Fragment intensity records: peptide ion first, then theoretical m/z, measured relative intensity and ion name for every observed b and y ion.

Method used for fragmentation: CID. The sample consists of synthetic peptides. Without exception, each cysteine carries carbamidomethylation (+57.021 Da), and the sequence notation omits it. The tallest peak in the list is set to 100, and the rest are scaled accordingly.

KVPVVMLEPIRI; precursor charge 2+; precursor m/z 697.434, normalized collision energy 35
228.171 5 b2+ / 288.203 2 y2+ / 325.223 1 b3+ / 370.737 1 y6++ / 384.246 1 b7++ /
401.287 1 y3+ / 424.292 1 b4+ / 436.257 1 y7++ / 485.791 1 y8++ / 497.294 1 b9++ /
498.340 27 y4+ / 523.360 4 b5+ / 535.326 1 y9++ / 583.852 76 y10++ / 627.382 24 y5+ /
631.886 27 b11++ / 633.386 20 y11++ / 654.401 6 b6+ / 740.466 22 y6+ / 767.485 6 b7+ /
871.507 31 y7+ / 896.527 9 b8+ / 970.575 32 y8+ / 993.580 1 b9+ / 1069.644 5 y9+ /
1106.664 1 b10+ / 1166.697 100 y10+ / 1262.765 1 b11+ / 1265.765 6 y11+

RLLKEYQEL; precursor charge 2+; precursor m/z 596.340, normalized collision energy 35
256.189 1 b4++ / 261.145 1 y2+ / 270.192 7 b2+ / 320.711 1 b5++ / 383.277 16 b3+ /
389.203 1 y3+ / 402.242 1 b6++ / 405.206 1 y6++ / 466.272 7 b7++ / 511.371 12 b4+ /
518.290 2 y8++ / 530.793 21 b8++ / 552.266 100 y4+ / 640.414 11 b5+ / 681.309 1 y5+ /
803.477 9 b6+ / 809.404 3 y6+ / 922.488 1 y7+ / 931.536 12 b7+ / 1035.572 1 y8+ /
1060.579 1 b8+

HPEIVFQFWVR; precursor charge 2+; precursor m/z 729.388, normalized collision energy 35
235.119 26 b2+ / 274.187 2 y2+ / 362.195 1 b6++ / 364.162 2 b3+ / 368.200 1 y5++ /
426.224 1 b7++ / 460.267 7 y3+ / 477.246 2 b4+ / 491.269 1 y7++ / 547.811 4 y8++ /
576.314 6 b5+ / 592.798 7 b9++ / 607.335 14 y4+ / 612.332 1 y9++ / 642.332 2 b10++ /
660.859 100 y10++ / 723.382 2 b6+ / 735.394 6 y5+ / 851.441 2 b7+ / 882.462 27 y6+ /
981.531 23 y7+ / 998.509 5 b8+ / 1094.615 26 y8+ / 1184.589 2 b9+ / 1223.657 72 y9+ /
1283.657 4 b10+ / 1320.710 16 y10+

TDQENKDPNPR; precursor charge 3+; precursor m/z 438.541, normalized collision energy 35
136.589 1 y2++ / 175.119 4 y1+ / 217.082 36 b2+ / 242.137 57 y4++ / 272.172 32 y2+ /
299.651 6 y5++ / 345.140 5 b3+ / 358.664 8 b6++ / 363.698 9 y6++ / 386.215 11 y3+ /
416.178 99 b7++ / 420.720 59 y7++ / 464.704 5 b8++ / 474.183 8 b4+ / 483.267 100 y4+ /
485.241 39 y8++ / 521.725 16 b9++ / 549.270 93 y9++ / 570.252 3 b10++ / 588.226 3 b5+ /
598.294 21 y5+ / 606.784 28 y10++ / 716.321 4 b6+ / 726.389 1 y6+ / 831.348 15 b7+ /
840.432 1 y7+ / 928.401 1 b8+ / 1042.444 1 b9+

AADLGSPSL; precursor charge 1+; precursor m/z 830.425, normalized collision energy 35
258.108 2 b3+ / 316.187 35 y3+ / 371.193 2 b4+ / 403.219 13 y4+ / 428.214 3 b5+ /
460.240 8 y5+ / 515.246 100 b6+ / 573.324 12 y6+ / 612.299 5 b7+ / 688.351 12 y7+ /
699.331 19 b8+ / 759.388 1 y8+

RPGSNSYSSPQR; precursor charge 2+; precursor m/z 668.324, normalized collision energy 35
254.161 14 b2+ / 303.178 1 y2+ / 311.183 1 b3+ / 369.182 1 y6++ / 381.680 2 b7++ /
398.215 3 b4+ / 400.230 16 y3+ / 425.196 1 b8++ / 487.262 13 y4+ / 512.258 8 b5+ /
513.236 3 y9++ / 517.239 1 b10++ / 541.747 1 y10++ / 574.294 9 y5+ / 581.268 15 b11++ /
590.273 34 y11++ / 599.290 8 b6+ / 737.358 14 y6+ / 762.353 25 b7+ / 824.390 17 y7+ /
849.385 27 b8+ / 936.417 100 b9+ / 938.433 9 y8+ / 1025.465 7 y9+ / 1033.470 2 b10+ /
1082.486 32 y10+ / 1161.528 57 b11+ / 1179.539 92 y11+

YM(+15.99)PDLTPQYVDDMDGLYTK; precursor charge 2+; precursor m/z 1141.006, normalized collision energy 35
408.159 1 b3+ / 411.224 10 y3+ / 523.186 5 b4+ / 524.308 3 y4+ / 529.229 1 y9++ /
581.329 18 y5+ / 636.270 17 b5+ / 660.295 1 y11++ / 696.356 5 y6+ / 724.324 2 y12++ /
737.317 32 b6+ / 772.851 2 y13++ / 827.397 10 y7+ / 834.370 1 b7+ / 937.430 4 y16++ /
942.424 19 y8+ / 962.429 6 b8+ / 1057.451 19 y9+ / 1059.474 17 y18++ / 1125.492 9 b9+ /
1156.519 13 y10+ / 1224.561 6 b10+ / 1319.582 12 y11+ / 1339.588 5 b11+ / 1447.641 2 y12+ /
1454.614 2 b12+ / 1544.694 100 y13+ / 1645.741 23 y14+ / 1700.682 3 b14+ / 1758.825 4 y15+ /
1870.787 1 b16+ / 1873.852 1 y16+ / 1970.905 7 y17+

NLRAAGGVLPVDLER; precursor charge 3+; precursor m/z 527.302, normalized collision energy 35
175.119 1 y1+ / 209.126 1 y3++ / 228.134 1 b2+ / 228.140 1 b4++ / 292.169 1 b6++ /
304.162 1 y2+ / 316.174 1 y5++ / 320.680 1 b7++ / 364.701 80 y6++ / 370.214 15 b8++ /
384.235 1 b3+ / 417.246 5 y3+ / 421.243 26 y7++ / 426.756 99 b9++ / 455.272 1 b4+ /
470.777 1 y8++ / 475.283 6 b10++ / 499.287 2 y9++ / 527.798 1 y10++ / 532.273 2 y4+ /
563.317 1 y11++ / 582.330 2 b12++ / 583.331 1 b6+ / 598.835 1 y12++ / 631.341 4 y5+ /
638.872 2 b13++ / 640.353 3 b7+ / 676.886 1 y13++ / 703.394 2 b14++ / 728.394 100 y6+ /
733.428 1 y14++ / 739.421 40 b8+ / 841.478 7 y7+ / 852.505 32 b9+ / 940.546 1 y8+ /
949.558 1 b10+ / 1054.589 1 y10+

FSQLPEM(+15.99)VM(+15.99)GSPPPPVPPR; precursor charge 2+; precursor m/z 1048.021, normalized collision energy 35
363.166 3 b3+ / 369.224 25 y3+ / 468.293 1 y4+ / 472.272 1 y9++ / 476.250 6 b4+ /
565.346 2 y5+ / 573.303 1 b5+ / 574.300 1 y11++ / 623.834 1 y12++ / 662.398 6 y6+ /
697.352 1 y13++ / 702.346 1 b6+ / 759.451 13 y7+ / 761.873 1 y14++ / 810.400 60 y15++ /
849.381 2 b7+ / 856.504 100 y8+ / 866.942 18 y16++ / 943.536 5 y9+ / 948.450 6 b8+ /
974.487 1 y18++ / 1000.557 12 y10+ / 1095.485 4 b9+ / 1147.593 11 y11+ / 1152.506 2 b10+ /
1239.538 39 b11+ / 1246.661 4 y12+ / 1336.591 3 b12+ / 1393.697 3 y13+ / 1433.644 2 b13+ /
1522.739 1 y14+ / 1530.697 1 b14+ / 1619.792 19 y15+ / 1627.750 1 b15+ / 1726.818 18 b16+ /
1732.876 1 y16+ / 1823.871 1 b17+ / 1860.935 1 y17+

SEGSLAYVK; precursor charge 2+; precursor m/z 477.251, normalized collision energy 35
147.113 2 y1+ / 217.082 34 b2+ / 246.181 3 y2+ / 274.103 3 b3+ / 297.186 1 y5++ /
361.135 3 b4+ / 369.213 1 y7++ / 409.245 6 y3+ / 433.735 1 y8++ / 545.257 2 b6+ /
593.366 8 y5+ / 680.398 5 y6+ / 708.320 2 b7+ / 737.419 100 y7+ / 807.388 4 b8+ /
866.462 1 y8+

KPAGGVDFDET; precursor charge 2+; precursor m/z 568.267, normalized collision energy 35
206.121 1 b5++ / 226.155 6 b2+ / 249.108 7 y2+ / 297.192 9 b3+ / 313.169 1 b7++ /
354.214 5 b4+ / 364.135 8 y3+ / 386.703 2 b8++ / 411.235 6 b5+ / 444.217 24 b9++ /
508.738 100 b10++ / 510.303 26 b6+ / 511.203 11 y4+ / 625.330 16 b7+ / 626.230 10 y5+ /
725.299 3 y6+ / 772.399 50 b8+ / 782.320 4 y7+ / 839.342 18 y8+ / 887.426 58 b9+ /
910.379 12 y9+ / 1007.432 1 y10+ / 1016.468 80 b10+